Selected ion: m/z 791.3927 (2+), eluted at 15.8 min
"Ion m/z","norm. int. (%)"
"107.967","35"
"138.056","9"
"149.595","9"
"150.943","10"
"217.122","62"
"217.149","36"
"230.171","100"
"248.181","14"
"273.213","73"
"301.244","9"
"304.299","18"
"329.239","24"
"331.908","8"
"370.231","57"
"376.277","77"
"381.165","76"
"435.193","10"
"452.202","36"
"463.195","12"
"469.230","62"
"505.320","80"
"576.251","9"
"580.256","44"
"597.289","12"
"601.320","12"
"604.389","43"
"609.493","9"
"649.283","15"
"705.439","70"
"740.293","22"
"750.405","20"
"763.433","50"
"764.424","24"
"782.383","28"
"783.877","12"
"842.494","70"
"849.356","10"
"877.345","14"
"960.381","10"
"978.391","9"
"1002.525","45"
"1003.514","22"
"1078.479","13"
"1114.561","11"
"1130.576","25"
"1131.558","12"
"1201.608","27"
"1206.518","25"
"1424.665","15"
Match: (tmt)-C(triox)AQC(cam)HTVEK(tmt)
Confidence: fairly high, 90%
Calculated mass: 1580.7693 Da
Matched intensity: 55%
Cleavages seen: 8 of 8
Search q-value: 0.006
Observed mass: 1580.771 Da
Order not fixed by the main ion series: none
Labelled peaks: 376.277 -> y1+, 505.320 -> y2+, 604.389 -> y3+, 705.439 -> y4+, 842.494 -> y5+, 1002.525 -> y6+, 1130.576 -> y7+, 1201.608 -> y8+, 601.320 -> y8++, 381.165 -> b1+, 452.202 -> b2+, 580.256 -> b3+, 740.293 -> b4+, 877.345 -> b5+, 978.391 -> b6+, 1206.518 -> b8+, 960.381 -> b6-H2O+, 849.356 -> a5+, 782.383 -> p-H2O++, 230.171 -> whole tag

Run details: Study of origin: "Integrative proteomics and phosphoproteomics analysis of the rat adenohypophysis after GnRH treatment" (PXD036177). The sample analysed here came from Rattus norvegicus. Sample details: material: adenohypophysis; multiplexed conditions: negative control and GnRH (gonadorelin) treated. Enzyme used for proteolysis: trypsin. Acquired on Q Exactive HF with HCD.